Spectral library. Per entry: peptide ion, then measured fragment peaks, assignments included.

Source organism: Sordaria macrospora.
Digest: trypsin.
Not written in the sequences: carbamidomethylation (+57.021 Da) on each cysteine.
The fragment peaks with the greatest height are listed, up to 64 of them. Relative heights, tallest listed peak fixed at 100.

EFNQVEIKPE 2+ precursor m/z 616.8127
86.095	12	imm. L/I
87.056	10	imm. N
101.071	5	imm. Q
102.056	8	a1+
120.081	17	imm. F
129.102	79	?
132.077	10	?
171.149	11	?
199.144	5	?
201.124	3	internal-VE-CO
215.139	4	?
226.083	9	?
226.155	8	internal-KP
229.118	14	internal-VE
231.113	37	?
242.186	18	internal-IK
243.109	30	internal-NQ
245.113	100	y2+
249.123	36	a2+
259.108	25	b2-H2O+
262.118	3	internal-FN
277.119	10	b2+
280.129	4	?
308.124	3	?
328.129	3	?
342.208	8	?
353.218	5	internal-EIK-H2O
357.177	6	internal-QVE
371.229	6	internal-EIK
373.151	38	b3-H2O+
373.208	56	y3+
390.177	22	internal-FNQ
391.163	6	b3+
408.188	8	?
412.730	4	y7-H2O++
427.196	3	?
436.181	3	?
454.191	4	?
461.237	13	?
471.219	9	internal-NQVE
484.182	12	?
486.292	17	y4+
501.210	27	b4-H2O+
502.193	2	b4-NH3+
519.219	7	b4+
538.231	15	?
555.262	10	?
556.236	3	?
566.229	3	?
572.276	3	?
583.251	6	?
584.306	3	?
597.325	22	y5-H2O+
600.277	15	b5-H2O+
695.266	3	?
712.290	3	?
714.405	28	y6+
729.319	3	b6-H2O+
825.428	9	y7-NH3+
842.458	4	y7+
933.427	5	?
956.497	10	y8+
970.431	4	?
1034.439	5	?
Confidence in the match: secure, 99%

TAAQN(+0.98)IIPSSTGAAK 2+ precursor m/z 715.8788
101.070	7	imm. Q
145.097	12	a2+
173.092	26	b2+
183.076	4	?
199.107	1	?
200.103	13	internal-AQ
201.123	3	y2-NH3+
218.149	1	y2+
226.117	1	b3-H2O+
229.119	2	internal-N(+0.98)I
244.092	1	internal-QN(+0.98)
244.128	14	b3+
261.155	7	?
271.141	1	internal-AAQ
299.135	2	?
312.155	2	?
315.131	2	internal-AQN(+0.98)
340.152	5	?
346.208	4	y4+
354.177	1	b4-H2O+
357.174	2	internal-QN(+0.98)I
372.187	5	b4+
383.193	2	?
400.222	1	?
425.238	5	?
428.214	1	internal-AQN(+0.98)I
447.255	3	y5+
453.234	3	?
469.207	1	b5-H2O+
470.259	1	internal-QN(+0.98)II
472.237	2	?
487.213	1	b5+
494.224	1	?
496.277	1	?
501.229	3	internal-PSSTGA
534.287	4	y6+
536.248	2	?
554.267	2	?
565.273	1	?
572.273	3	?
582.287	2	b6-H2O+
585.313	5	y12-H2O++
600.296	3	b6+
621.320	2	y7+
700.359	4	y8-H2O+
713.378	2	b7+
718.374	100	y8+
813.445	2	y9-H2O+
831.457	51	y9+
944.539	11	y10+
952.467	1	?
1041.551	1	y11-H2O+
1059.567	43	y11+
1170.586	5	?
1187.632	2	y12+
1258.633	3	?
1262.641	1	?
Confidence in the match: secure, 99%

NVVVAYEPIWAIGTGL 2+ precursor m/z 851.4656
120.079	14	?
126.453	14	?
126.471	15	?
126.494	12	?
143.117	8	?
159.077	11	internal-GT
159.092	16	imm. W
181.876	8	?
186.124	75	a2+
189.123	42	y2+
198.477	38	?
214.119	98	b2+
285.155	14	?
290.171	11	y3+
313.185	100	b3+
329.180	34	y4-H2O+
412.253	34	b4+
460.277	14	y5+
468.258	55	internal-PIWA
483.298	17	b5+
502.232	13	?
581.342	11	internal-PIWAI
597.299	12	?
760.359	28	?
775.393	22	b7+
849.131	16	?
Confidence in the match: secure, 99%

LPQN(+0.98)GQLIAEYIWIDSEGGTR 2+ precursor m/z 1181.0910
175.117	4	y1+
183.149	9	a2+
211.143	7	b2+
226.118	13	internal-PQ
301.113	6	internal-QN(+0.98)G
321.192	4	b3-H2O+
339.201	6	b3+
341.145	13	internal-PQN(+0.98)
390.209	17	y4+
398.168	6	internal-PQN(+0.98)G
412.147	9	?
414.197	7	internal-N(+0.98)GQL
454.229	28	b4+
511.254	4	b5+
525.223	8	?
527.289	7	?
528.276	5	?
606.283	47	y6+
611.312	7	a6+
621.296	2	b6-H2O+
622.284	9	b6-NH3+
638.316	5	?
639.308	22	b6+
707.375	3	?
721.311	33	y7+
724.398	14	a7+
734.384	4	b7-H2O+
735.366	5	b7-NH3+
752.395	26	b7+
823.435	3	?
834.395	24	y8+
837.474	6	?
865.476	15	b8+
952.471	4	?
1020.472	74	y9+
1065.555	4	b10+
1067.501	6	y19-NH3++
1116.047	4	?
1116.532	6	y10-NH3+
1125.049	36	?
1133.555	34	y10+
1211.598	2	b11-NH3+
1228.611	11	b11+
1296.619	38	y11+
1341.694	4	b12+
1425.670	15	y12+
1426.659	32	?
1496.695	100	y13+
1498.674	4	?
1528.775	2	?
1609.775	23	y14+
1610.788	46	?
1722.842	8	?
1723.870	29	?
1850.956	8	?
1906.985	9	?
1907.950	43	y17+
1908.901	2	?
2004.896	4	?
2021.923	7	?
2022.963	44	y18+
2133.990	11	y19-NH3+
2151.008	12	y19+
2343.138	14	?
Confidence in the match: secure, 99%

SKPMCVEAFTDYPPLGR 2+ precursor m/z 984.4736
153.102	10	?
175.119	6	y1+
198.125	4	b2-H2O+
201.106	16	internal-PM-CO
216.134	15	b2+
229.100	18	internal-PM
232.112	6	internal-CV-CO
232.140	8	y2+
254.151	4	?
260.107	4	internal-CV
292.078	2	internal-MC
298.123	4	?
361.138	5	?
385.193	6	?
389.131	50	internal-PMC
397.190	13	?
427.204	2	b4-NH3+
442.277	18	y4+
460.198	7	?
479.297	2	?
488.199	23	internal-PMCV
522.305	6	y5-NH3+
539.330	78	y5+
587.232	2	b5-NH3+
589.246	2	?
617.241	24	internal-PMCVE
660.285	2	?
688.279	21	internal-PMCVEA
702.395	100	y6+
807.352	2	?
808.365	2	?
817.422	21	y7+
832.372	5	b7+
835.347	7	?
868.404	5	y15-NH3++
876.904	2	y15++
877.409	40	?
903.411	2	b8+
918.473	42	y8+
936.396	2	?
941.464	3	?
975.972	5	p-NH3++
1033.413	3	?
1051.426	15	?
1065.535	52	y9+
1091.431	2	?
1136.574	55	y10+
1143.561	2	?
1197.479	2	?
1214.491	8	?
1248.590	6	y11-NH3+
1265.611	67	y11+
1267.560	19	?
1347.675	3	y12-NH3+
1364.686	37	y12+
1429.616	4	b12+
1430.620	6	b12+ isotope
1524.713	29	y13+
1525.716	40	y13+ isotope
1526.695	4	?
1655.729	2	?
1656.763	24	?
1752.794	6	y15+
1753.810	62	?
Confidence in the match: secure, 99%